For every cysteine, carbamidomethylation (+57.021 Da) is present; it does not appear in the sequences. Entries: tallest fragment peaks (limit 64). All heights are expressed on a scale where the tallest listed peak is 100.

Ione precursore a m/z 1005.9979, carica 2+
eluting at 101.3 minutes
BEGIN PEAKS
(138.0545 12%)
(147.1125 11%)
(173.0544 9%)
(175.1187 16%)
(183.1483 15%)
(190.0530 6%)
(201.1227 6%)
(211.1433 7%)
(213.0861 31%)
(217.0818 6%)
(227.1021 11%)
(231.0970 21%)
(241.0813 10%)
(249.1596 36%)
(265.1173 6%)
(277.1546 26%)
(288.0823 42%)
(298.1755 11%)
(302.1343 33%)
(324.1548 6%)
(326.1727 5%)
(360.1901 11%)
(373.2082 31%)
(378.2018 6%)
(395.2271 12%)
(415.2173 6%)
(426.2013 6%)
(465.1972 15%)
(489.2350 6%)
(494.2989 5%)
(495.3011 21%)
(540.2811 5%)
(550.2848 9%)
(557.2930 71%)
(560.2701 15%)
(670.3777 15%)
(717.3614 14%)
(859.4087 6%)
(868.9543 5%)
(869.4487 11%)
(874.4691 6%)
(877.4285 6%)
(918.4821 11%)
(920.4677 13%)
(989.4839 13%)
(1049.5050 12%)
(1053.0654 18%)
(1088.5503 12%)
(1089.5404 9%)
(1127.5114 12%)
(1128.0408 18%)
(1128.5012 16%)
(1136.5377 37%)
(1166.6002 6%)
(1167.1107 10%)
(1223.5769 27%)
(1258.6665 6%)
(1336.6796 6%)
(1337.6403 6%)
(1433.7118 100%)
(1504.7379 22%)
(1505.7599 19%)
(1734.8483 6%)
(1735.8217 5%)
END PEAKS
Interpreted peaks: y1 +K 147.1125 | y3 +PE 373.2082 | y5 +PS 557.2930 | y6 +L 670.3777 | y8 +SY 920.4677 | y9 +E 1049.5050 | y10 +S 1136.5377 | y11 +S 1223.5769 | y12 +L 1336.6796 | y13 +P 1433.7118 | y13 2+ 717.3614 | y14 +A 1504.7379 | y16 +TE 1734.8483 | b2 +LY 277.1546 | b3 +T 378.2018 | b16 1735.8217 | y16-NH3 2+ 859.4087 | b3-H2O 360.1901 | b4-H2O 489.2350 | b5-H2O 560.2701 | a2 249.1596 | internal-PL-CO 183.1483 | internal-LS 201.1227 | internal-PL 211.1433 | internal-TE-H2O 213.0861 | internal-SE 217.0818 | internal-PE 227.1021 | internal-TE 231.0970 | internal-YT 265.1173 | internal-PLS 298.1755 | internal-TEA 302.1343 | internal-LPSP 395.2271 | internal-YTEA 465.1972
Matches:
1) LYTEAPLSSESYLPSPEK (prob. 0.99)
Theoretical neutral mass: 2009.9834 Da
Precursor mass error: -1.0 ppm
Explained intensity: 65%
Backbone bonds with an ion: 14 of 17
From protein: Inactive phospholipase C-like protein 1 (Plcl1, Q3USB7)
Organism: Mus musculus

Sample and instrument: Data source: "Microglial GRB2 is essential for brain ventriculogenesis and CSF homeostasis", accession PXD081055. organism=Mus musculus. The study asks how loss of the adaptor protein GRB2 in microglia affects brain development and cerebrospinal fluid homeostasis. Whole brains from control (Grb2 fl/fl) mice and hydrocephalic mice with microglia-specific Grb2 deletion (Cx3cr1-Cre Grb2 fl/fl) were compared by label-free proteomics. The sample: material: whole brain; genotype: microglia-specific Grb2 knockout (Cx3cr1-Cre Grb2 fl/fl); health: hydrocephalus. Enzymatic digestion was performed using trypsin. The spectra come from Q Exactive Plus, and fragmentation was by HCD.